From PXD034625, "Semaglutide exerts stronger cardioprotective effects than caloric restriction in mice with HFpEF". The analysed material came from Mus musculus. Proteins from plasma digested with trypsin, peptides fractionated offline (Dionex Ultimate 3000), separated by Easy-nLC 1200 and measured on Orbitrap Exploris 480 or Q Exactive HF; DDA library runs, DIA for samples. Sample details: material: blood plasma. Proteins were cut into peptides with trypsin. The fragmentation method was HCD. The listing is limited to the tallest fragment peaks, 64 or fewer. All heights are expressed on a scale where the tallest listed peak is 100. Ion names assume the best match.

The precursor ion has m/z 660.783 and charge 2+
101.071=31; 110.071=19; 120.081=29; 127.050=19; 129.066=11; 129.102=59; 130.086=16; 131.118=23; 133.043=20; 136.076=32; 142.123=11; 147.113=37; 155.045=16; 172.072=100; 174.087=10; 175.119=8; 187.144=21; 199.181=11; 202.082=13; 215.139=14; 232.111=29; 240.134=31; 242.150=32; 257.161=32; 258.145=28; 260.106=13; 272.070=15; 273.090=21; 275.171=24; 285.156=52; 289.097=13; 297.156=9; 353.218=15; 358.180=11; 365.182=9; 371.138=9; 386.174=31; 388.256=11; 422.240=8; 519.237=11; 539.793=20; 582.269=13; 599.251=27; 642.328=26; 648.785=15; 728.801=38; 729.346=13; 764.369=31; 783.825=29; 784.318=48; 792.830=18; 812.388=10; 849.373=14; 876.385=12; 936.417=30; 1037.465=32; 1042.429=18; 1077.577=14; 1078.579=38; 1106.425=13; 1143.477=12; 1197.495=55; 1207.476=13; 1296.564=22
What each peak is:
* 120.081 = Imm-F
* 129.102 = y1-H2O
* 130.086 = y1-NH3
* 133.043 = Imm-C(cam)
* 147.113 = y1
* 187.144 = a2
* 215.139 = b2
* 422.240 = y4
* 582.269 = y5
* 729.346 = y6
* 1042.429 = y9-CH4SO
* 1106.425 = y9
* 1143.477 = y10-CH4SO
* 1207.476 = y10
Call: ITDN[Deamidated]M[Oxidation]FC[Carbamidomethyl]AGFK
Certainty: 0.90
Matched intensity: 19%
Bond coverage: 6 of 10
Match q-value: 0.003
Taxon: Mus musculus
Order not shown by the fragments: D3-M5, A8-F10